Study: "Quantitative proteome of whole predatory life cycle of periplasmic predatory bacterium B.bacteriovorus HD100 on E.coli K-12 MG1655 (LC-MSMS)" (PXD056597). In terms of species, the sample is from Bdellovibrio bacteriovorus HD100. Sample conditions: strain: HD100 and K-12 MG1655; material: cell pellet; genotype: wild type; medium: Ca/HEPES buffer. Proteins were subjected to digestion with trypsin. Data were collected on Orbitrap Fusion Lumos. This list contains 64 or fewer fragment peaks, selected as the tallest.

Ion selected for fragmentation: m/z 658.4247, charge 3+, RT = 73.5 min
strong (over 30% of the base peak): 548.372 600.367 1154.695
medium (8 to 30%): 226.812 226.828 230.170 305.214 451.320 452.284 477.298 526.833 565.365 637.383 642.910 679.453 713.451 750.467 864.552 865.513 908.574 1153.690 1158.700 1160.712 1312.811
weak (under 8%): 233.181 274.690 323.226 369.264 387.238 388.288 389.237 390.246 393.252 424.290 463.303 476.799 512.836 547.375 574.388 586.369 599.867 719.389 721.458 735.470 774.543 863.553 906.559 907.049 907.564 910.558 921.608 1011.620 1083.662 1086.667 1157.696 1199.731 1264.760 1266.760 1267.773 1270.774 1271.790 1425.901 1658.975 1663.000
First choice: [+304.2071]-K[+304.2071]SEVFLIPK[+304.2071] - 99%
Mods: a TMTpro tag on the N-terminus, a TMTpro tag on K1 and a TMTpro tag on K9
Mass error: -1.0 ppm
Backbone bonds with an ion: 7 of 8
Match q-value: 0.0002
Source protein: FecR protein domain-containing protein (Bd3392, Q6MHZ2)
Residues: 639-647
Protein's organism: Bdellovibrio bacteriovorus
Observed mass: 1972.252 Da
Explained peaks: 274.690 [y2^2], 305.214 [intact tag], 369.264 [b1^2], 451.320 [y1], 477.298 [b3^2], 526.833 [b4^2], 548.372 [y2], 600.367 [b5^2], 713.451 [b7^2], 774.543 [y4], 921.608 [y5], 1199.731 [b5], 1312.811 [b6], 1425.901 [b7]